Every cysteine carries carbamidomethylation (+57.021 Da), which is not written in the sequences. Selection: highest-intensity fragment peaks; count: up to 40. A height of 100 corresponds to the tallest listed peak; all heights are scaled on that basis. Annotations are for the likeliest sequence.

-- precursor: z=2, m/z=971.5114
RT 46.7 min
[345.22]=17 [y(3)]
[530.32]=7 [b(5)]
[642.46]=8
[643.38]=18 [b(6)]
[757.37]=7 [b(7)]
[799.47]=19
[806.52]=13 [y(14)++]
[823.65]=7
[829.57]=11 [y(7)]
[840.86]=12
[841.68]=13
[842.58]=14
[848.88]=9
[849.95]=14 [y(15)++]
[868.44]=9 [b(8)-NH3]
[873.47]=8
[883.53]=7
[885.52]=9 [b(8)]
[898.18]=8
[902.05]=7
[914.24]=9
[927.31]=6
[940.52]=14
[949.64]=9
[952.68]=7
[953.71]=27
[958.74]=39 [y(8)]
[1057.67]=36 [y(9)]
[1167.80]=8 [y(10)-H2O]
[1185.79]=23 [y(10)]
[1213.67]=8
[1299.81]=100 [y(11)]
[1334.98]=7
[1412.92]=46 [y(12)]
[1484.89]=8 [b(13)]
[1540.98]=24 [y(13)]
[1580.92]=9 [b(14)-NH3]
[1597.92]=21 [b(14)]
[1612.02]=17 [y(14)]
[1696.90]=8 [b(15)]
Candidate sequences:
1. NESAQLNQVEEELIVVK: secure, 99%
PTMs: none; Chemical formula: C83H140N22O31; Calculated monoisotopic mass: 1941.0055 Da; Backbone bonds with an ion: 12 of 16; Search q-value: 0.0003; Protein match: ATP synthase subunit delta (atpH, P37811); Taxon: Bacillus subtilis

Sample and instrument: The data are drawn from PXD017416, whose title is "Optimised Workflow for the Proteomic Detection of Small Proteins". organism=Bacillus subtilis subsp. subtilis str. 168. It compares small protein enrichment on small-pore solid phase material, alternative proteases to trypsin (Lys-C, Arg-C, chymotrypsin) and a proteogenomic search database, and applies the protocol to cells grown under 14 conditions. Recorded for this sample: strain: 168 trp+; material: cells (intracellular proteins); extract: Arg-C digest; method: LTQ Orbitrap Elite, CID. Proteins were proteolysed with trypsin. Fragmentation used: CID. The fragment scans are low resolution (about ±0.5 m/z).